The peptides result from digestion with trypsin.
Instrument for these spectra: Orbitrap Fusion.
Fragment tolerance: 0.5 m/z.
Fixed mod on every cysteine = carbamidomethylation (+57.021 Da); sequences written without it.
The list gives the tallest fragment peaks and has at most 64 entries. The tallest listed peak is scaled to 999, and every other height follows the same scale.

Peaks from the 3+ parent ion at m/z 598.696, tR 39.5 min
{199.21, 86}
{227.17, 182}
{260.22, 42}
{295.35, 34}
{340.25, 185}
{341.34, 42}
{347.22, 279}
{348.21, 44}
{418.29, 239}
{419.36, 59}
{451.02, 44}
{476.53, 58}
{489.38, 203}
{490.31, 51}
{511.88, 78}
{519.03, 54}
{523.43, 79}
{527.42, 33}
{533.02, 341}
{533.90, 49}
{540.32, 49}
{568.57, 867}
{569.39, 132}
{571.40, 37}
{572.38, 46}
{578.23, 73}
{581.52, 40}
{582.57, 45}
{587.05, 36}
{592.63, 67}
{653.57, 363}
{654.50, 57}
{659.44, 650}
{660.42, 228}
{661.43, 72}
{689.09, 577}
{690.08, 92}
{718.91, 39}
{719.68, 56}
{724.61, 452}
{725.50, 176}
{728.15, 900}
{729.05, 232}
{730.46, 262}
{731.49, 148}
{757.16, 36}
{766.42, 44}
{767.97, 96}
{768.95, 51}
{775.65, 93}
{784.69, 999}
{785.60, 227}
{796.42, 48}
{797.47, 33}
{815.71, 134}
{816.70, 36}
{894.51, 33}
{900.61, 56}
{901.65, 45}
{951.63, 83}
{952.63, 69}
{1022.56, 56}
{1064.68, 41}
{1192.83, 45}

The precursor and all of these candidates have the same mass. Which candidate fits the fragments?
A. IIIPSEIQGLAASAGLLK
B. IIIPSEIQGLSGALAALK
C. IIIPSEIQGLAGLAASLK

C fits best. b and y ion matches: 15 for A, 14 for B and 19 for C.

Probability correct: 99%
What each peak is: 199.21 a2, 227.17 b2, 260.22 y2, 340.25 b3, 347.22 y3, 418.29 y4, 451.02 y10²⁺, 476.53 b9²⁺, 489.38 y5, 490.31 y5 isotope, 533.02 b10²⁺, 568.57 b11²⁺, 571.40 y12²⁺, 653.57 b13²⁺, 659.44 y7, 660.42 y7 isotope, 689.09 b14²⁺, 724.61 b15²⁺, 728.15 y15²⁺, 730.46 y8, 731.49 y8 isotope, 766.42 b7, 767.97 b16²⁺, 775.65 y16-H2O²⁺, 784.69 y16²⁺, 815.71 b17-H2O²⁺, 894.51 b8, 900.61 y10, 951.63 b9, 1064.68 b10, 1192.83 b12